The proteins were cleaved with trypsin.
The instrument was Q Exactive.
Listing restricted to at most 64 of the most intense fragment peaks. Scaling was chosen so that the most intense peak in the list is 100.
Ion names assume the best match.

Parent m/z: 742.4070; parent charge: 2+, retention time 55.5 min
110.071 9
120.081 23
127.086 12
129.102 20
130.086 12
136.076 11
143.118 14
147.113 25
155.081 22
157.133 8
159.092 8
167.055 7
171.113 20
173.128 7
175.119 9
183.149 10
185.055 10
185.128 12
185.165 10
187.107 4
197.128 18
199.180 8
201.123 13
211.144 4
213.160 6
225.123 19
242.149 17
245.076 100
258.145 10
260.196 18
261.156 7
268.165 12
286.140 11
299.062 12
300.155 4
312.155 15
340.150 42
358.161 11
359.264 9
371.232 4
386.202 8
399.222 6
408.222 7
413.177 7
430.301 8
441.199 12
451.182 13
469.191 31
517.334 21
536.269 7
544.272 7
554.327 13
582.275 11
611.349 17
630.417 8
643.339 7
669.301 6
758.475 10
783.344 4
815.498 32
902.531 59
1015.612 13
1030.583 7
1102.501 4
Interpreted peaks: 129.10: y1-H2O, 130.09: y1-NH3, 143.12: int AV-CO, 147.11: y1, 157.13: int AI-CO, 171.11: int AV, 173.13: int LS-CO, 185.13: int AI, 185.17: int VL-CO, 197.13: a2, 201.12: int LS, 213.16: int VL, 225.12: b2, 242.15: int GAI, 245.08: int DE, 258.15: int LSG, 260.20: y2, 312.16: a3, 340.15: b3, 358.16: int LDE, 359.26: y3, 371.23: y8-NH3 2+, 430.30: y4, 441.20: a4, 451.18: b4-H2O, 469.19: b4, 517.33: y5, 582.28: b5, 630.42: y6, 669.30: b6, 758.48: y8, 783.34: b8, 815.50: y9, 902.53: y10, 1015.61: y11
Assignment: (-17.03)-QLDELSGGAISAVLK, near certain, 99%
Modifications: cyclisation to pyroglutamate on the N-terminus
Elemental formula: C65H110N16O23
Error: +4.4 ppm
Explained intensity: 70%
Backbone bonds with an ion: 13 of 14
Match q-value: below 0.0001
Order not shown by the fragments: Q1-L2